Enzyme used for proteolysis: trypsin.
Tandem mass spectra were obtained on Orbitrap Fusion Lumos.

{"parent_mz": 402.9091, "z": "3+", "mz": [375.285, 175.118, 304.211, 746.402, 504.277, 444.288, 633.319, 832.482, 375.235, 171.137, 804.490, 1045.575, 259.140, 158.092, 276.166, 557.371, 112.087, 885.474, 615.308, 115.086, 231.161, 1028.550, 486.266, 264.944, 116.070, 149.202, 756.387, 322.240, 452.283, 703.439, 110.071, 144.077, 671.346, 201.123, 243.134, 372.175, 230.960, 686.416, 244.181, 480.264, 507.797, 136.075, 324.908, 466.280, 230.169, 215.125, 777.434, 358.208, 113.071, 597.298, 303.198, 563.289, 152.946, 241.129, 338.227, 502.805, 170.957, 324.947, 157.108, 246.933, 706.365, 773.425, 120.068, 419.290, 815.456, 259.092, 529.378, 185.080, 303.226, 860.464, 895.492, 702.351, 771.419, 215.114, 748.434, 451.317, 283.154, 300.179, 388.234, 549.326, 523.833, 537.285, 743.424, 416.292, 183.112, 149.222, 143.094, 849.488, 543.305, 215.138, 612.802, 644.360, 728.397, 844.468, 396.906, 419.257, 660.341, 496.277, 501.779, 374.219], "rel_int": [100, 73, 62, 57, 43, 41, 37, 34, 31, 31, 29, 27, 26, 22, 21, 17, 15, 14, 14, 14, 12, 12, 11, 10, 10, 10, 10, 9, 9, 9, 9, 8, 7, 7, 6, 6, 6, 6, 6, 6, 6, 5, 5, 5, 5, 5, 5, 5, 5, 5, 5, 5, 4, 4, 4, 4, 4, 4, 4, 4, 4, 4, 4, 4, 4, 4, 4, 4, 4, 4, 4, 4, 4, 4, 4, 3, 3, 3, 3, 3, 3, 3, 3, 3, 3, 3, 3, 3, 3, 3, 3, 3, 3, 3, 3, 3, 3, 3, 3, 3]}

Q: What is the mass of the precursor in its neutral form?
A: 1205.705 Da, the result of (m/z minus 1.00728) times 3.

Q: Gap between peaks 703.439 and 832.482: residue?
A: A gap of 129.043 fits glutamate (E), residue mass 129.043.

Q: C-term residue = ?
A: Arginine, written R.

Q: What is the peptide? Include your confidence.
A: [+304.2071]-RLEEVTR - 99%

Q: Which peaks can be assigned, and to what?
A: 175.12 [y1], 276.17 [y2], 375.24 [y3], 504.28 [y4], 633.32 [y5], 746.40 [y6], 231.16 [b1^2], 703.44 [b3], 832.48 [b4], 466.28 [b5^2], 157.11 [y1-18], 158.09 [y1-17], 259.14 [y2-17], 358.21 [y3-17], 486.27 [y4-18], 615.31 [y5-18], 728.40 [y6-18], 557.37 [b2-17], 686.42 [b3-17], 815.46 [b4-17], 507.80 [b6-18^2], 804.49 [a4], 396.91 [precursor-18^3], 372.18 [internal LEE], 112.09 [imm. R-17]

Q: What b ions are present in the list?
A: b1, b3, b4 and b5.